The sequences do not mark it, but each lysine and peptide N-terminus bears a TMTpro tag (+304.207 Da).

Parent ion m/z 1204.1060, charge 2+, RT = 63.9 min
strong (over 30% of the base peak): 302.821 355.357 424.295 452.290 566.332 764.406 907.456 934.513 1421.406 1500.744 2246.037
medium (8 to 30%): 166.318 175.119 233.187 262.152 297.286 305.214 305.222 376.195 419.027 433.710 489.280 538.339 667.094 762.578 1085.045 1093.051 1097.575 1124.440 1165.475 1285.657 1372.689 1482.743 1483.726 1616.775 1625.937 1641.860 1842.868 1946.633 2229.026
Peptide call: FNPEDQSTSYGIFQINSR
Posterior probability: 0.99
Mods: only the fixed ones
Chemical formula: C100[13C]7H160N26[15N]2O35
Theoretical neutral mass: 2406.1776 Da
Mass error: +8.2 ppm
Matched intensity: 45%
Cleavages seen: 11 of 17
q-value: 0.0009
Protein's organism: Mus musculus
Measured neutral mass: 2406.197 Da
Residues whose order the peaks leave open: F1-N2, P3-D5, T8-S9, G11-I12, F13-Q14
Peak identities:
ion	m/z
y1	175.119
y2	262.152
tag ion	305.214
y3	376.195
y4	489.280
b2	566.332
y6	764.406
b5	907.456
y8	934.513
y9	1097.575
y11	1285.657
y12	1372.689
y13-H2O	1482.743
y13-NH3	1483.726
y13	1500.744

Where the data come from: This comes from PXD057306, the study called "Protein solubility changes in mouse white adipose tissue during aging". Origin (species): Mus musculus. Recorded for this sample: run type: fraction series; material: white adipose tissue; fraction: basic pH reverse phase fraction 40. The digest was prepared with trypsin. Fragmentation was carried out by HCD, with Q Exactive HF as the instrument.